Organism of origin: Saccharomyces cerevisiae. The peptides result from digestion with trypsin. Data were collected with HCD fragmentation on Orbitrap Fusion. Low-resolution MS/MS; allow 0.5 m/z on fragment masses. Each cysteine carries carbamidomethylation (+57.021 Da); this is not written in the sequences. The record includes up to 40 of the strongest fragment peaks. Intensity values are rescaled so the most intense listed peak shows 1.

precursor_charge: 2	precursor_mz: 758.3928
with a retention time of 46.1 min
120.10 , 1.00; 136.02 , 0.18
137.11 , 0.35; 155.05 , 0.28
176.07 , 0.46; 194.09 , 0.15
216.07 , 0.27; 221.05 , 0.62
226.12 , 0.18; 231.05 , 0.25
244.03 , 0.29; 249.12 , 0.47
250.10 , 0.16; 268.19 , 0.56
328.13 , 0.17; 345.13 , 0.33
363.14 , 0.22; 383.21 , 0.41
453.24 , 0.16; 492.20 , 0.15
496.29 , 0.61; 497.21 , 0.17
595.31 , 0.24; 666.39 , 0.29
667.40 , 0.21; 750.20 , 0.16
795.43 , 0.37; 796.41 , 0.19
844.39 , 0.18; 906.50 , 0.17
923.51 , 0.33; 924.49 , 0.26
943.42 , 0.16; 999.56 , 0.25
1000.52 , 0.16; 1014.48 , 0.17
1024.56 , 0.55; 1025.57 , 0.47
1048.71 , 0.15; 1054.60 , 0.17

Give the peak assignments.
| m/z | ion |
|---|---|
| 221.05 | a2 |
| 496.29 | y4 |
| 268.19 | y2 |
| 1024.56 | y9 |
| 249.12 | b2 |
| 383.21 | y3 |
| 795.43 | y7 |
| 137.11 | y1-H2O |
| 345.13 | b3-H2O |
| 923.51 | y8 |
| 666.39 | y6 |
| 155.05 | y1 |
| 231.05 | b2-H2O |
| 595.31 | y5 |
| 363.14 | b3 |
| 796.41 | y7 13C |
| 906.50 | y8-NH3 |
| 497.21 | y4 13C |
| 453.24 | y8-H2O 2+ |
| 492.20 | b4 |

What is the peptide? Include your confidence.
FTNETQEAVLDLK(+8.01) (0.99)

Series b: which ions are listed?
b2, b3 and b4.

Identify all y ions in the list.
y1, y2, y3, y4, y5, y6, y7, y8 and y9.

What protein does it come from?
Coatomer subunit gamma (SEC21, P32074), residues 174 to 186.

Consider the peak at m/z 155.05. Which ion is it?
Peak m/z 155.05 -> y1: the last residue (K), charge 1+.